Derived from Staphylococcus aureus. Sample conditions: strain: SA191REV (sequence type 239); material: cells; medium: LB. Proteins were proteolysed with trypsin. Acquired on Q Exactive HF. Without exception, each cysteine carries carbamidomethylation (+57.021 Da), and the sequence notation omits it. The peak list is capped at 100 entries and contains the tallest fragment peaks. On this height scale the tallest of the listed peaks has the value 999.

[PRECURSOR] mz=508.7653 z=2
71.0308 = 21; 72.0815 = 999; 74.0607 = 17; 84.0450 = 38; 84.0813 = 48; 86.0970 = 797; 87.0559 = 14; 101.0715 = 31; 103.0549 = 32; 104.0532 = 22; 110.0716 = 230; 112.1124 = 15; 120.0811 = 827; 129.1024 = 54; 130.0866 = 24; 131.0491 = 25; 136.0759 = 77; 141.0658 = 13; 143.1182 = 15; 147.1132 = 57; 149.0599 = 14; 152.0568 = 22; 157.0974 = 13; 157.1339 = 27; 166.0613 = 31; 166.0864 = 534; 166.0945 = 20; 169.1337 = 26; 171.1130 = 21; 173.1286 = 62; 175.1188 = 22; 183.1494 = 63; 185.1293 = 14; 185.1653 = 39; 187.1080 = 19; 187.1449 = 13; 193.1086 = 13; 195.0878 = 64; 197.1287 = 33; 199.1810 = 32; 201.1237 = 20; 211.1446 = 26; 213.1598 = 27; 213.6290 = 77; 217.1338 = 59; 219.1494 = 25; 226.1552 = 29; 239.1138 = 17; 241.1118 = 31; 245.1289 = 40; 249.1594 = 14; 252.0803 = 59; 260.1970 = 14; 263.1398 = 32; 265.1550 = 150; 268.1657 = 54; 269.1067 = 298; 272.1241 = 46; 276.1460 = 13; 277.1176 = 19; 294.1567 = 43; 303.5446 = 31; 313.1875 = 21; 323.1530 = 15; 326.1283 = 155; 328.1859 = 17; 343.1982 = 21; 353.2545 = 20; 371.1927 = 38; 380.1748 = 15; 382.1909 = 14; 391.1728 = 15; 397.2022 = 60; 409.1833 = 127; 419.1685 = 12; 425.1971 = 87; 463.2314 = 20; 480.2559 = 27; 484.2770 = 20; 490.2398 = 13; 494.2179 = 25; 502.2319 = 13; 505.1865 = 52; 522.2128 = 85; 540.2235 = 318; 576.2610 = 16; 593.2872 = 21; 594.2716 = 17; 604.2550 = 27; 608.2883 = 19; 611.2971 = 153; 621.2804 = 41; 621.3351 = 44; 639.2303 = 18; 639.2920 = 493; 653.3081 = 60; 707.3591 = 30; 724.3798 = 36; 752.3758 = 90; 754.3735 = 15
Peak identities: 166.0864 y1+ +F | 265.1550 y2+ +V | 269.1067 b2+ +MH | 326.1283 b3+ +G | 425.1971 b4+ +V | 540.2235 b5+ +D | 639.2920 b6+ +V | 752.3758 b7+ +I | 522.2128 b5-H2O+ | 621.2804 b6-H2O+ | 241.1118 a2+ | 397.2022 a4+ | 611.2971 a6+ | 724.3798 a7+ | 129.1024 int. GV-CO | 157.0974 int. GV | 185.1653 int. VI-CO | 195.0878 int. HG | 213.1598 int. VI | 272.1241 int. GVD | 294.1567 int. HGV | 328.1859 int. DVI | 371.1927 int. GVDV | 409.1833 int. HGVD | 72.0815 imm V | 86.0970 imm L/I | 104.0532 imm M | 110.0716 imm H | 120.0811 imm F
Ranked matches:
* MHGVDVIVF (secure, 99%)
Chemical formula: C47H73N11O12S; Calculated monoisotopic mass: 1015.5161 Da; Intensity explained: 75%; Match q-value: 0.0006; Protein match: Acetate kinase (ackA, Q931P6); Observed mass: 1015.516 Da; Peptide ends: one end was not made by the enzyme; Order not fixed by the main ion series: M1-H2